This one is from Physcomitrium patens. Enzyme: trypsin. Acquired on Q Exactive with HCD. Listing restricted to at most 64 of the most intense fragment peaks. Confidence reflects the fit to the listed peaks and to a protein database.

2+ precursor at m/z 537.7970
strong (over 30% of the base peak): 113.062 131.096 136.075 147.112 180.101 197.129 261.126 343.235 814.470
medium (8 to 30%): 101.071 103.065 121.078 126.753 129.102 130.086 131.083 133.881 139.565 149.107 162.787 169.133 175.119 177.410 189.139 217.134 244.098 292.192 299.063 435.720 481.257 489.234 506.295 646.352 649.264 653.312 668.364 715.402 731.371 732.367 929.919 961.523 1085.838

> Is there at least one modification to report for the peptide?
Yes. Modification(s): oxidation on M2.

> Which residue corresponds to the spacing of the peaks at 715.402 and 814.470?
Gap: 99.068 | Match: valine (V) | Residue mass: 99.068

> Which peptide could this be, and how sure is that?
IM[+15.9949]VEKDPVK
Conf.: 0.99

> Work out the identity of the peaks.
y1-H2O: 129.102
y1-NH3: 130.086
y1: 147.112
b2-CH4SO: 197.129
b2: 261.126
y3: 343.235
y8 2+: 481.257
b4: 489.234
b6-CH4SO: 668.364
y6: 715.402
b6: 732.367
y7: 814.470